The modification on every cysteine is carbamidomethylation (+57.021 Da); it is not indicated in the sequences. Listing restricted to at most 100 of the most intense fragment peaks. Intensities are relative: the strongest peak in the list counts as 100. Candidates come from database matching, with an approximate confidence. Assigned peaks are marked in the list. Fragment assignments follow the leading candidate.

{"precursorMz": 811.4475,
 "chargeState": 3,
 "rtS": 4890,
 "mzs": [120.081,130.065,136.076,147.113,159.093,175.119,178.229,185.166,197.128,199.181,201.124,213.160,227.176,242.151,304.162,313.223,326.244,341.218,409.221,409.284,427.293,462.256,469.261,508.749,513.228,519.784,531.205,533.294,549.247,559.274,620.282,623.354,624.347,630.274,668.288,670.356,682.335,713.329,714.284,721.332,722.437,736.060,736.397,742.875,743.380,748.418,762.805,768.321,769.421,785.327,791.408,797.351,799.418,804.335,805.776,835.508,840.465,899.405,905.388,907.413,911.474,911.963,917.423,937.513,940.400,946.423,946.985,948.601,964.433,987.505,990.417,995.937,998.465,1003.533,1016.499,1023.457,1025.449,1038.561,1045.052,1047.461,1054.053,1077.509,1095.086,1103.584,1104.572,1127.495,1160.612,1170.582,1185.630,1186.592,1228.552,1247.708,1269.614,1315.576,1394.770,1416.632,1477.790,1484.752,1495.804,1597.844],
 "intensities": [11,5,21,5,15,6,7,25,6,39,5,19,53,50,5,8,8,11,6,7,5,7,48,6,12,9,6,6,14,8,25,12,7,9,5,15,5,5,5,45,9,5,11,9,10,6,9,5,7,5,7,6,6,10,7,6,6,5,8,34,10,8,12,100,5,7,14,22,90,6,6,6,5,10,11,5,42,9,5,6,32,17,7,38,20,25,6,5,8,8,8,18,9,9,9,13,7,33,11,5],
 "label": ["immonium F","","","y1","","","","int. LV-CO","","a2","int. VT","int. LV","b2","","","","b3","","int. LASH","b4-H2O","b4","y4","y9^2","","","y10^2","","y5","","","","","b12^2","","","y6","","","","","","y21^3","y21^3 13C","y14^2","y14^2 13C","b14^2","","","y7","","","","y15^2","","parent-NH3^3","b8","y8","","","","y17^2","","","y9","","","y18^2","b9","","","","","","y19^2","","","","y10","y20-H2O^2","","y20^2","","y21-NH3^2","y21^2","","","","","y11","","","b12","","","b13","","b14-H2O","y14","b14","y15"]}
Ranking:
#1 LLVTLASHLPSDFTPAVHASLDK	0.99
Calculated monoisotopic mass: 2431.3111 Da | Backbone bonds with an ion: 16 of 22 | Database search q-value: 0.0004 | From protein: Hemoglobin subunit alpha (HBA, P01966) | Termini: one end was not made by the enzyme | Order not fixed by the main ion series: S7-H8, P10-D12, S20-D22

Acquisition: Material from Mus musculus was analysed. Sample conditions: strain: MIN6; material: small extracellular vesicles from beta cells. Digestion protease: trypsin. Which instrument and fragmentation? Orbitrap Fusion Lumos and HCD.